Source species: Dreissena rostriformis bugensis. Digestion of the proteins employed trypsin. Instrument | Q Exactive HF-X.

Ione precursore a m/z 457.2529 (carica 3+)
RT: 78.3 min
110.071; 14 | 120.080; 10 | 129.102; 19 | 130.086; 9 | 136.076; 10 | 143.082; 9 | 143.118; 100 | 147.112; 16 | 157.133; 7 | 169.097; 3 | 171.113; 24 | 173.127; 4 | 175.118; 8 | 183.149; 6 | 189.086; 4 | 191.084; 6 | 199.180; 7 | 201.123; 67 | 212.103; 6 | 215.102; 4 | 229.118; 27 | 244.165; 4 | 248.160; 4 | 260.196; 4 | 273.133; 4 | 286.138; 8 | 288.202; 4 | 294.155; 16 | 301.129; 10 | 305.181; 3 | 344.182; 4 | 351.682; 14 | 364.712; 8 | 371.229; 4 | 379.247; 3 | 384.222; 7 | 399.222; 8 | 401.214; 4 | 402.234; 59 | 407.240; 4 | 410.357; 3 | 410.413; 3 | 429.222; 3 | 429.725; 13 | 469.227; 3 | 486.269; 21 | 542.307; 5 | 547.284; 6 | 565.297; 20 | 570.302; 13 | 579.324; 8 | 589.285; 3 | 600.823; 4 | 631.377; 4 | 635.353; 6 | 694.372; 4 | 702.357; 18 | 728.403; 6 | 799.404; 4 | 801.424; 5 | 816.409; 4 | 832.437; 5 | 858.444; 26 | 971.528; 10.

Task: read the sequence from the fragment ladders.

The neutral mass of the precursor (m/z 457.2529, 3+) is 1368.737 Da.

From the C-terminus, the y series, with water plus one proton (19.018) as its origin:
y1 147.112: +128.094 = K
y2 248.160: +101.048 = T
y3 305.181: +57.021 = G
y4 402.234: +97.053 = P
y5 565.297: +163.063 = Y
y6 702.357: +137.060 = H
y7 801.424: +99.067 = V
y8 858.444: +57.020 = G
y9 971.528: +113.084 = L/I
Subtracting the last y ion from MH+: 398.22 = a gap that this step does not resolve

Series: b; read from: N-terminus; start: a proton (1.007):
b2 171.113: +170.106 = tentatively A + V, or G + L/I, order unknown
b3 286.138: +115.025 = D
b4 399.222: +113.084 = L/I

Combined: {170.106}DLLGVHYPGTK. These steps give only the mass of each gap. I and L are not distinguished.

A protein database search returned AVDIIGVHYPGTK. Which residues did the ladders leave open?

The gap of 170.106 is AV, calculated 170.106.
The peptide's calculated mass is 1368.740 Da.

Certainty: 99%
Peak annotations:
- 110.071: Imm-H
- 129.102: y1-H2O
- 130.086: y1-NH3
- 136.076: Imm-Y
- 143.118: a2
- 147.112: y1
- 171.113: b2
- 201.123: int. DI-CO
- 215.102: int. VD
- 229.118: int. DI
- 248.160: y2
- 273.133: int. HY-CO
- 286.138: b3
- 294.155: int. GVH
- 301.129: int. HY
- 305.181: y3
- 351.682: y6++
- 371.229: a4
- 384.222: y4-H2O
- 399.222: b4
- 401.214: y7++
- 402.234: y4
- 407.240: int. IGVH
- 429.725: y8++
- 486.269: y9++
- 547.284: y5-H2O
- 565.297: y5
- 702.357: y6
- 801.424: y7
- 858.444: y8
- 971.528: y9